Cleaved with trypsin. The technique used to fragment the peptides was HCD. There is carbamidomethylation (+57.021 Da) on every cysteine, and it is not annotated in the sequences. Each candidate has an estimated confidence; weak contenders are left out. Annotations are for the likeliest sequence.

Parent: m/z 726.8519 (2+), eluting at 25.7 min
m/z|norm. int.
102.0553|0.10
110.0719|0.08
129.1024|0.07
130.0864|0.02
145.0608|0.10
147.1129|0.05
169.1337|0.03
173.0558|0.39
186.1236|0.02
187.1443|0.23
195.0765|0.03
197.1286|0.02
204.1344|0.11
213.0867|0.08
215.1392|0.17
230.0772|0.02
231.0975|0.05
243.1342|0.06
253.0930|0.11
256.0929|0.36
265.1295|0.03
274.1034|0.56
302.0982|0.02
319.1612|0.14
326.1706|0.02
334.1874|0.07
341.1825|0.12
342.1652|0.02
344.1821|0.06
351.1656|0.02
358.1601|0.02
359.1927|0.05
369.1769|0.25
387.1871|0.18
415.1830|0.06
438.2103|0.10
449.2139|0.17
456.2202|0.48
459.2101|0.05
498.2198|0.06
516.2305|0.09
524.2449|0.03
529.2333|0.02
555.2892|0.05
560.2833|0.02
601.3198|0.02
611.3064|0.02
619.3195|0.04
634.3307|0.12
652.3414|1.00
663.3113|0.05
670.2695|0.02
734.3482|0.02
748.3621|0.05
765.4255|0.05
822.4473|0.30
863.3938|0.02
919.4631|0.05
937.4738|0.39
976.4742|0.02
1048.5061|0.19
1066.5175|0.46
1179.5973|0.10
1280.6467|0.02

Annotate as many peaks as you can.
147.11 [y1], 204.13 [y2], 319.16 [y3], 456.22 [y4], 555.29 [y5], 652.34 [y6], 765.43 [y7], 822.45 [y8], 937.47 [y9], 1066.52 [y10], 1179.60 [y11], 1280.65 [y12], 173.06 [b1], 274.10 [b2], 387.19 [b3], 516.23 [b4], 129.10 [y1-H2O], 130.09 [y1-NH3], 186.12 [y2-H2O], 438.21 [y4-H2O], 634.33 [y6-H2O], 919.46 [y9-H2O], 1048.51 [y10-H2O], 256.09 [b2-H2O], 369.18 [b3-H2O], 498.22 [b4-H2O], 670.27 [b6-H2O], 145.06 [a1], 359.19 [a3], 169.13 [int(PV-CO)], 187.14 [int(TL-CO)], 197.13 [int(PV)], 215.14 [int(TL)], 243.13 [int(LE)], 253.09 [int(HD)], 302.10 [int(EDG)], 326.17 [int(TLE-H2O)], 334.19 [int(PVH)], 344.18 [int(TLE)], 358.16 [int(LED)], 415.18 [int(LEDG)], 449.21 [int(PVHD)], 459.21 [int(TLED)], 102.06 [imm E], 110.07 [imm H]

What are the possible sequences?
1. (carb)-ETLEDGLPVHDGK, probability 90%

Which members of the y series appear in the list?
y1, y2, y3, y4, y5, y6, y7, y8, y9, y10, y11 and y12.